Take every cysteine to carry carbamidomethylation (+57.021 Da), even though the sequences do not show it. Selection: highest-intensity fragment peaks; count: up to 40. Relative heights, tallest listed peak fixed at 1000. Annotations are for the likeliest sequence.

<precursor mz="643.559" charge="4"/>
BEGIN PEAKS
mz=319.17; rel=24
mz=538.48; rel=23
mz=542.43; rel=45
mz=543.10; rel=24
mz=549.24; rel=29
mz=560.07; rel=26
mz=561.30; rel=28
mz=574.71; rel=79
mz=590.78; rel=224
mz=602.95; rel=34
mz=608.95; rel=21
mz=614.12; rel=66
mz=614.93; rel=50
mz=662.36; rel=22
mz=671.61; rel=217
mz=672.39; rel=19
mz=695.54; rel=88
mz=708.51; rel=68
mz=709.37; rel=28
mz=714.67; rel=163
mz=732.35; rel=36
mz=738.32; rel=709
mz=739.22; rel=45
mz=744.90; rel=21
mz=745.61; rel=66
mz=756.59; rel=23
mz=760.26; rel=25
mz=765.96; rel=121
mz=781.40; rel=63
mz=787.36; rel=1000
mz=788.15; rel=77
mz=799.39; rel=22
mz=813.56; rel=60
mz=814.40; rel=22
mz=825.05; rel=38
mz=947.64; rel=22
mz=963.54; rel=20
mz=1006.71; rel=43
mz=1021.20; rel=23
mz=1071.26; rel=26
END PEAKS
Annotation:
mz,ion
319.17,y3 +GSR
549.24,y5 +DD
662.36,y6 +I
799.39,y7 +H
695.54,y12²⁺
744.90,y13²⁺ +V
813.56,y14²⁺ +H
1006.71,y18²⁺
671.61,y18³⁺
1071.26,y19²⁺ +E
714.67,y19³⁺
738.32,y20³⁺ +A
787.36,y21³⁺ +M[Oxidation]
732.35,b7
Leading candidate: VLM[Oxidation]AEGDTIHVGQEIYHIDDGSR, probability 0.99
Formula: C109H171N31O39S; Calculated mass: 2570.2071 Da; Intensity explained: 66%; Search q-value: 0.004; Protein: Dihydrolipoyl dehydrogenase (pdhD, Q600F1); Location: 58-80; Organism: Mesomycoplasma hyopneumoniae; Order taken from the database: V1-L2, G6-D7, T8-I9, G12-Y16, G21-R23

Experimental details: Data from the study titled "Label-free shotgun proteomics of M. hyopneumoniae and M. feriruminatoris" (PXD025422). Species listed for the study: Mesomycoplasma hyopneumoniae 232 and Mycoplasma feriruminatoris. Whole-proteome label-free shotgun comparison of a slow-growing mycoplasma (M. hyopneumoniae) and a fast-growing one (M. feriruminatoris) to study proteome features linked to growth rate. Cells of each species were grown in their own medium, lysed with urea or SDS buffer, with two biological replicates per condition and species. The sample: strain: 232; material: cells; medium: Hayflick medium without glucose with 0.5% sodium pyruvate; time: 48 h growth. Proteolytic enzyme: trypsin. Instrument: LTQ Orbitrap Velos; fragmentation: CID. Low-resolution MS/MS; allow 0.5 m/z on fragment masses.